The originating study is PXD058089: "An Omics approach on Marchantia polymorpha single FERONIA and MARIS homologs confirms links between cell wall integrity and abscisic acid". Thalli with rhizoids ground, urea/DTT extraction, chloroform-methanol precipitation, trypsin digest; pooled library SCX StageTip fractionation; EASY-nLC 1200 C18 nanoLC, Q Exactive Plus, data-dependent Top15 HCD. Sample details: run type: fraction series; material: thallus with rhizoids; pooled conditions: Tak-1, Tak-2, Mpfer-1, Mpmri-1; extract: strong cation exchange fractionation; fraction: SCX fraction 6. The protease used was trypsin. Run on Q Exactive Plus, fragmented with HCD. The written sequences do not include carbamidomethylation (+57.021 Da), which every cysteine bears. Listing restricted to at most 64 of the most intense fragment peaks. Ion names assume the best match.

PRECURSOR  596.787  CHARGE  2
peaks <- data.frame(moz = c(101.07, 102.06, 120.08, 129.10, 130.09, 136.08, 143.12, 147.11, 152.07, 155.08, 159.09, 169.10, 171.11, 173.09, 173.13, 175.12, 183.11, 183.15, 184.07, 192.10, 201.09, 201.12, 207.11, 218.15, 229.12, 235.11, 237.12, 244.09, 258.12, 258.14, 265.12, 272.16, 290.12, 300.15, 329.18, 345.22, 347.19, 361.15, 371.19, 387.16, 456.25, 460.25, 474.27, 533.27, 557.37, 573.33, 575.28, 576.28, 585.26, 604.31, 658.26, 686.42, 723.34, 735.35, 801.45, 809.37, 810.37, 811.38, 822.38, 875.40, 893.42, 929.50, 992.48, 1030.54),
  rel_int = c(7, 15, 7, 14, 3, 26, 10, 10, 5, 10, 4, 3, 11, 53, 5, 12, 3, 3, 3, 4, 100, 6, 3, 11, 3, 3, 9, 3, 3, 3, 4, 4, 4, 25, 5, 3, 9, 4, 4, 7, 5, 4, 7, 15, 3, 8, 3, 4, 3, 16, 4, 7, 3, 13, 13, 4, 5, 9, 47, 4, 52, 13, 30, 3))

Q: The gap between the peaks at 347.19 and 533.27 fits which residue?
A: Delta = 186.08; match: tryptophan (W) (residue mass 186.08).

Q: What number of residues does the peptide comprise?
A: 11 amino acid residues.

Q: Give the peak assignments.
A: 147.11 = y_1+ +K, 218.15 = y_2+ +A, 347.19 = y_3+ +E, 533.27 = y_4+ +W, 604.31 = y_5+ +A, 735.35 = y_6+ +M, 822.38 = y_7+ +S, 893.42 = y_8+ +A, 992.48 = y_9+ +V, 201.09 = b_2+ +AE, 300.15 = b_3+ +V, 371.19 = b_4+ +A, 129.10 = y_1-H2O+, 130.09 = y_1-NH3+, 201.12 = y_2-NH3+, 329.18 = y_3-H2O+, 875.40 = y_8-H2O+, 173.09 = a_2+, 272.16 = a_3+, 143.12 = internal-VA-CO, 171.11 = internal-VA, 229.12 = internal-EV, 258.12 = internal-AW, 258.14 = internal-VAS, 290.12 = internal-ASM, 361.15 = internal-ASMA, 102.06 = imm(E), 159.09 = imm(W)

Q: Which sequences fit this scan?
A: AEVASMAWEAK
Match confidence: confident, 99%
Apparently also in the isolation window: YTQDLVEAVR/2 at m/z 597.31, with 175.12 = y_1+, 265.12 = b_2+, 345.22 = y_3+, 474.27 = y_4+, 573.33 = y_5+, 686.42 = y_6+, 801.45 = y_7+, 929.50 = y_8+